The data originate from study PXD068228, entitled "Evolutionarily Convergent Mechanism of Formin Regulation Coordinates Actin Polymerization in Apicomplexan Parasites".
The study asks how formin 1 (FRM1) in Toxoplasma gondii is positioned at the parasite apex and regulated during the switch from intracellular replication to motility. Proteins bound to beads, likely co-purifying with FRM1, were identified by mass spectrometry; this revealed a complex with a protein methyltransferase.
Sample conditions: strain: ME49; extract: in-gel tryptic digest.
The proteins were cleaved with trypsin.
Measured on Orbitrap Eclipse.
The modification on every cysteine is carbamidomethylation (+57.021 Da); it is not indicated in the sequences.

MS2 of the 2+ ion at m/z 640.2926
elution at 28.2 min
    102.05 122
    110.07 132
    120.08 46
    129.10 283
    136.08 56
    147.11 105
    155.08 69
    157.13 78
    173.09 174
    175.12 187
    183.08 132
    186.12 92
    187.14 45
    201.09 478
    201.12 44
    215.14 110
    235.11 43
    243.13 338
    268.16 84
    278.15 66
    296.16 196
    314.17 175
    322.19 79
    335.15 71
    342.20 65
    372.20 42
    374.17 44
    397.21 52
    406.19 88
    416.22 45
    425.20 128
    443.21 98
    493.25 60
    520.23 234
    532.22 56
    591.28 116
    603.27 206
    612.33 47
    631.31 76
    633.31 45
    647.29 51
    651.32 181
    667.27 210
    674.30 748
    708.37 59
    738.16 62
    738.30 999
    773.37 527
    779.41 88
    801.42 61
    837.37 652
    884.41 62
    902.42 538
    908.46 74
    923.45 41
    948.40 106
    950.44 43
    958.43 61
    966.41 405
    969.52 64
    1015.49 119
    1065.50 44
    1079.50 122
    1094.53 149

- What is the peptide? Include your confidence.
  EALEVAM(+15.99)NACR
P(correct): 0.99

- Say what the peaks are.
  175.12 -> y1 | 335.15 -> y2 | 406.19 -> y3 | 520.23 -> y4 | 667.27 -> y5 | 738.30 -> y6 | 837.37 -> y7 | 966.41 -> y8 | 1079.50 -> y9 | 201.09 -> b2 | 314.17 -> b3 | 443.21 -> b4 | 603.27 -> y5-CH4SO | 674.30 -> y6-CH4SO | 773.37 -> y7-CH4SO | 902.42 -> y8-CH4SO | 948.40 -> y8-H2O | 1015.49 -> y9-CH4SO | 183.08 -> b2-H2O | 296.16 -> b3-H2O | 425.20 -> b4-H2O | 102.05 -> a1 | 173.09 -> a2 | 215.14 -> int. LE-CO | 243.13 -> int. LE | 342.20 -> int. LEV

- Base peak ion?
  Identity of m/z 738.30: y6 - the last 6 residues (AMNACR), charge 1+.

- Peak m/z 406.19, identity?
  m/z 406.19 represents y3, namely the last 3 residues (ACR), charge 1+.

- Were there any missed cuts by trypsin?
  Zero missed sites.

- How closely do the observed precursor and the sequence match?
  The error is +0.8 ppm relative to the theoretical m/z of 640.2921.